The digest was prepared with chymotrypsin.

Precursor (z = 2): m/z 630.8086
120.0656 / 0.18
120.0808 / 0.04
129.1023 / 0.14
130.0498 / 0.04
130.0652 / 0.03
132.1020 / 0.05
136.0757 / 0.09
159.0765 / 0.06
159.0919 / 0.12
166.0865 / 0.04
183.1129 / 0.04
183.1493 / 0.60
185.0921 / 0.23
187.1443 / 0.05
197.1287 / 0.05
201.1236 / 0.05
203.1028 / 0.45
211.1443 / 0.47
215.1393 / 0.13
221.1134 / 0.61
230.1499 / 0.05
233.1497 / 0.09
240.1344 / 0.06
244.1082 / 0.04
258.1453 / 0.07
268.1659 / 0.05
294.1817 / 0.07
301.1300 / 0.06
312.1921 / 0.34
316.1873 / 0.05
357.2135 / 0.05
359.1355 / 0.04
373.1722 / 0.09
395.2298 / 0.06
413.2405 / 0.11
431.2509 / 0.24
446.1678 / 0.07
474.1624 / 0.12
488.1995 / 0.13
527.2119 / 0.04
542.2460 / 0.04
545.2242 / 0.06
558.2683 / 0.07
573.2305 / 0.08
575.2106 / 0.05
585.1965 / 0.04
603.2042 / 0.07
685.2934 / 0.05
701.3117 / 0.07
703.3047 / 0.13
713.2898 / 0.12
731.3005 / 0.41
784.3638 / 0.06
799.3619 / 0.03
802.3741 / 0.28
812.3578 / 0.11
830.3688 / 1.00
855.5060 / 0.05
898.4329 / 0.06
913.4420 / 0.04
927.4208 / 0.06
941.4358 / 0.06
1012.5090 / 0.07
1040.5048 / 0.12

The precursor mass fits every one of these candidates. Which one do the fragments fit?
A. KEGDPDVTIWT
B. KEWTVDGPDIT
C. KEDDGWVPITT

C, which is KEDDGWVPITT. The matched b and y ions number 2 for A, 4 for B and 11 for C.

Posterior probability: 99%
Peaks accounted for: y1 (120.0656), imm. W (159.0919), internal PI-CO (183.1493), internal IT-CO (187.1443), internal VP (197.1287), y2-H2O (203.1028), internal PI (211.1443), internal IT (215.1393), y2 (221.1134), a2 (230.1499), b2-H2O (240.1344), internal GW (244.1082), b2 (258.1453), internal PIT-H2O (294.1817), internal PIT (312.1921), y3-H2O (316.1873), internal DGW (359.1355), b3 (373.1722), y4-H2O (413.2405), y4 (431.2509), internal DDGW (474.1624), b4 (488.1995), b5-H2O (527.2119), b5 (545.2242), a6 (703.3047), b6-H2O (713.2898), b6 (731.3005), a7 (802.3741), b7-H2O (812.3578), b7 (830.3688), b8 (927.4208), a9 (1012.5090), b9 (1040.5048)